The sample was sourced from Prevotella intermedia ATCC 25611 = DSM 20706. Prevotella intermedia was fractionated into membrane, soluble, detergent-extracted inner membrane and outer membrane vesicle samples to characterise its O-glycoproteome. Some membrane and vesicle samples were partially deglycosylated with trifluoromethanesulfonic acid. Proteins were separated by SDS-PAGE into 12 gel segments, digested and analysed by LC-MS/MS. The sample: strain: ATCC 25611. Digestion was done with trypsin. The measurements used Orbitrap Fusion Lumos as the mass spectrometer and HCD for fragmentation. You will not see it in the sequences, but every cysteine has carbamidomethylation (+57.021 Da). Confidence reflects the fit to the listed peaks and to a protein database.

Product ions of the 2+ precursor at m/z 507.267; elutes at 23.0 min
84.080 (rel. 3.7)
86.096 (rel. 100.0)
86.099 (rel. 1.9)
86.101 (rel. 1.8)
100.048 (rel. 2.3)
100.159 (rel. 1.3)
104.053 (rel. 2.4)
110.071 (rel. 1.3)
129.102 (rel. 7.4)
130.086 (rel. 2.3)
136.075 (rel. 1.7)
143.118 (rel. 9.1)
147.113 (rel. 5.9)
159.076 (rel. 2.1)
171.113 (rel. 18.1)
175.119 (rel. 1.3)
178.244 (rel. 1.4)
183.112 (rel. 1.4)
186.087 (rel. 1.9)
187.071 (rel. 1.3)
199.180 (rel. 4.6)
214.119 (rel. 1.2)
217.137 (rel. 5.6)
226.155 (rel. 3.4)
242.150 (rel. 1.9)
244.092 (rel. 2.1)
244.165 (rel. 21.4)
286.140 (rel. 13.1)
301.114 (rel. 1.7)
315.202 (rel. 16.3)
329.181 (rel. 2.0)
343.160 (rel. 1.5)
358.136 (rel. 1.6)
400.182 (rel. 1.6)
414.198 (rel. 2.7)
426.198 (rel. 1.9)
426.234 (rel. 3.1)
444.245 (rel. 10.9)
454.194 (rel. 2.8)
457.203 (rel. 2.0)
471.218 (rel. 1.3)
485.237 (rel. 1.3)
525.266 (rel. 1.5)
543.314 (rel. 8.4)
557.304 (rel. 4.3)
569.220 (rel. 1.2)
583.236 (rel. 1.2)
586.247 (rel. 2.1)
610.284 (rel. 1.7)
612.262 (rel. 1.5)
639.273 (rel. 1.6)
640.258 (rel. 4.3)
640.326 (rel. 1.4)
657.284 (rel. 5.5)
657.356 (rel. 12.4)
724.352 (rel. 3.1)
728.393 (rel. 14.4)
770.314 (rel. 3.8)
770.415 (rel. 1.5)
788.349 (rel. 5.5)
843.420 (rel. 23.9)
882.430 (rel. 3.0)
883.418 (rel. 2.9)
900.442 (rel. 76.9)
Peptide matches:
* IGDANVEAPK - 0.99
Modifications: none
Formula: C43H72N12O16
Theoretical neutral mass: 1012.5189 Da
Stretches of unproven order: none
Peak assignments:
147.113	y_1
244.165	y_2
315.202	y_3
444.245	y_4
543.314	y_5
657.356	y_6
329.181	y_6 2+
728.393	y_7
843.420	y_8
900.442	y_9
171.113	b_2
286.140	b_3
471.218	b_5
129.102	y_1-H2O
130.086	y_1-NH3
226.155	y_2-H2O
426.234	y_4-H2O
640.326	y_6-NH3
882.430	y_9-H2O
883.418	y_9-NH3
454.194	b_5-NH3
143.118	a_2
159.076	internal DA-CO
186.087	internal AN
187.071	internal DA
214.119	internal NV
244.092	internal GDA
301.114	internal DAN
343.160	internal NVE
358.136	internal GDAN
400.182	internal DANV
414.198	internal ANVE
84.080	Imm-K-NH3
86.096	Imm-L/I